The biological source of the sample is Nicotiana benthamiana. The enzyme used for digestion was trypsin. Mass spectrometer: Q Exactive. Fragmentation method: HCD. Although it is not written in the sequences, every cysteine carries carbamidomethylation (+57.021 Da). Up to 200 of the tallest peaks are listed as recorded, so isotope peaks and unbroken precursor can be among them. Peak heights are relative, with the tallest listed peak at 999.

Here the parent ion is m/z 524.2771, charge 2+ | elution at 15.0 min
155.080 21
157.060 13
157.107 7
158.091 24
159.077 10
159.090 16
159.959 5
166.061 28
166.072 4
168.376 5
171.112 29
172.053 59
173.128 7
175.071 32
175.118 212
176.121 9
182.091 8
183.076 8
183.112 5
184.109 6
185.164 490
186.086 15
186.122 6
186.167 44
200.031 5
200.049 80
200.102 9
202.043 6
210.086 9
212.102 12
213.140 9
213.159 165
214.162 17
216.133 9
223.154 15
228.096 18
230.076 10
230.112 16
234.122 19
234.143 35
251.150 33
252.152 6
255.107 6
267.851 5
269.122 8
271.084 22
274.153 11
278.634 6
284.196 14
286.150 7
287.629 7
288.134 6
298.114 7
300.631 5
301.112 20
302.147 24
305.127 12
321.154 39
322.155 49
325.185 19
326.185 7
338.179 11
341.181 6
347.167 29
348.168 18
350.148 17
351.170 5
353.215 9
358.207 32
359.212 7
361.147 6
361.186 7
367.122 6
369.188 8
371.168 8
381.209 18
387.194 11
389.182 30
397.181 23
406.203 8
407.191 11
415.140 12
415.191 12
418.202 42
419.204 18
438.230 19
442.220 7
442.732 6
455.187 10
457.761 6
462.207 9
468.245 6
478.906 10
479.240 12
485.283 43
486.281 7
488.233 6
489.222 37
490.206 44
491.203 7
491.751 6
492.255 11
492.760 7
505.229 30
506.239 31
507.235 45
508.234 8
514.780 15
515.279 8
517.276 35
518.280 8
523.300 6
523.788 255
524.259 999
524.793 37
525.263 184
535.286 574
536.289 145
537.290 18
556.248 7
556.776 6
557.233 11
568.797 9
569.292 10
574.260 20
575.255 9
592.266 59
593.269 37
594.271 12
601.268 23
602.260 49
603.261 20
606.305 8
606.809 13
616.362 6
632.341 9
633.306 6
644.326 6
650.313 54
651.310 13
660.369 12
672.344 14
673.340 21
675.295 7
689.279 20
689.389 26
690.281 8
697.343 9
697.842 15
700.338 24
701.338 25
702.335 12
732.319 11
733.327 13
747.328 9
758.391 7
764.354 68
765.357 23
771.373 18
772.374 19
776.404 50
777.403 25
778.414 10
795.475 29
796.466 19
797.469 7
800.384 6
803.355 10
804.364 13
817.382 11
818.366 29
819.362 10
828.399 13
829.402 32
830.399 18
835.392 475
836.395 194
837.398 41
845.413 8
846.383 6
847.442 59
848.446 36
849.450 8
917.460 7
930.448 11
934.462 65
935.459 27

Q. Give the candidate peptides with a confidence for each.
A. LVANDPGFSK
Estimated confidence: near certain

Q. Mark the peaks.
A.
y5: 535.286
a2: 185.164
y8: 835.392
y8 isotope: 836.395
b2: 213.159
y5 isotope: 536.289
y7: 764.354
y9: 934.462
y6: 650.313
a2 isotope: 186.167
y8²⁺: 418.202
y8 2nd isotope: 837.398
y2: 234.143
y5-H2O: 517.276
internal-PGFS: 389.182
y8-NH3: 818.366
internal-VA: 171.112
y9 isotope: 935.459
internal-PGF: 302.147
internal-AN-CO: 158.091
y7 isotope: 765.357
internal-PG: 155.080
internal-AND: 301.112
y4: 438.230
y3: 381.209
y5 2nd isotope: 537.290
b2 isotope: 214.162
internal-AN: 186.086
b3: 284.196
y6 isotope: 651.310
y8-H2O: 817.382
y8-NH3 isotope: 819.362
internal-ND: 230.076
y2-H2O: 216.133
y7-NH3: 747.328
y5-H2O isotope: 518.280

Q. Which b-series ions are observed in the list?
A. b2 and b3.